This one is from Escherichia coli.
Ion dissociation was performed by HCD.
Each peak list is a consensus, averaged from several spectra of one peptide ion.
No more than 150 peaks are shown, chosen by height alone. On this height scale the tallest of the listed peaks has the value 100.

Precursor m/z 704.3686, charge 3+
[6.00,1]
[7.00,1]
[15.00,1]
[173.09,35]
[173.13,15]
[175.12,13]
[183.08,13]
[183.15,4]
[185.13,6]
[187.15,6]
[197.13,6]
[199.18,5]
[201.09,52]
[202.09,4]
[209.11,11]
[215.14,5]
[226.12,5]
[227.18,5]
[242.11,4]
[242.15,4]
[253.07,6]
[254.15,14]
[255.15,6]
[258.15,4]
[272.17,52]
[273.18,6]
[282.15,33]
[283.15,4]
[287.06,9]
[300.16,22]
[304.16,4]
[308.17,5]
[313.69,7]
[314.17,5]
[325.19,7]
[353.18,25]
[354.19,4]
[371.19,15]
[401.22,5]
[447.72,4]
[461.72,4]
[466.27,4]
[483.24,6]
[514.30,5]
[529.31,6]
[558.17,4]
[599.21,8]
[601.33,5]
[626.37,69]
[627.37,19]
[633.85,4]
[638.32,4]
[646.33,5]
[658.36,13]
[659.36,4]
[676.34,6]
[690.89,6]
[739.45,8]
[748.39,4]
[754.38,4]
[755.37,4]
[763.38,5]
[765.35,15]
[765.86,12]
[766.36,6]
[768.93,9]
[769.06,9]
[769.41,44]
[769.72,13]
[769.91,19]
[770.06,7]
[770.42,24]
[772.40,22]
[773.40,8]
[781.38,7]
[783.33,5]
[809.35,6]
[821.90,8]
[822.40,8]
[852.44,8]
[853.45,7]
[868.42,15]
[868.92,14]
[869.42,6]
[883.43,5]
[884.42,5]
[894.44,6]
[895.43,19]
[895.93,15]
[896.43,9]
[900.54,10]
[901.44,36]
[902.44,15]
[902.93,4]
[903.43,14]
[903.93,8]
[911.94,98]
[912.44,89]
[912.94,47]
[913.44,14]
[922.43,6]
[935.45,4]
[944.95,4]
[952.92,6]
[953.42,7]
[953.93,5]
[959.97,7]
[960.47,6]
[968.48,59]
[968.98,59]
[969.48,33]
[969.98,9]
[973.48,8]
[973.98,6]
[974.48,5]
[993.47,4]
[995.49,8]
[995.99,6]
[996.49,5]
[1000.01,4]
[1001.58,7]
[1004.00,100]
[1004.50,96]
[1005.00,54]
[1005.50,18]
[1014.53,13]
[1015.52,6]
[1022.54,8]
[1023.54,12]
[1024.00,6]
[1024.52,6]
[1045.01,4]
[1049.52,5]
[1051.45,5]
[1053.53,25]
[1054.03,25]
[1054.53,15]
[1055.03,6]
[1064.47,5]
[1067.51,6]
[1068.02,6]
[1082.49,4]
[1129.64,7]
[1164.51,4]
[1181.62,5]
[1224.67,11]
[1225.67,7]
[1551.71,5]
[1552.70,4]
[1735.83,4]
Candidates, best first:
1. EAVAISC[+57.0215]RPLIENGSIEPR: 0.99
Mods: carbamidomethylation on C7; Elemental formula: C89H151N27O30S; Matched intensity: 24%; Bond coverage: 14 of 18; Stretches of unproven order: E1-A2, I5-C7, P9-L10
Explained peaks: 175.12 y1; 272.17 y2; 401.22 y3; 514.30 y4; 601.33 y5; 658.36 y6; 772.40 y7; 901.44 y8; 1014.53 y9; 1224.67 y11; 690.89 y12 2+; 201.09 b2; 300.16 b3; 371.19 b4; 255.15 y2-NH3; 754.38 y7-H2O; 755.37 y7-NH3; 883.43 y8-H2O; 183.08 b2-H2O; 282.15 b3-H2O; 353.18 b4-H2O; 466.27 b5-H2O; 173.09 a2; 242.15 internal AVA; 258.15 internal GSI; 202.09 b2 13C; 273.18 y2 13C; 283.15 b3-H2O 13C; 354.19 b4-H2O 13C; 659.36 y6 13C; 773.40 y7 13C; 884.42 y8-H2O 13C; 902.44 y8 13C; 903.43 y8 13C2; 1015.52 y9 13C; 1225.67 y11 13C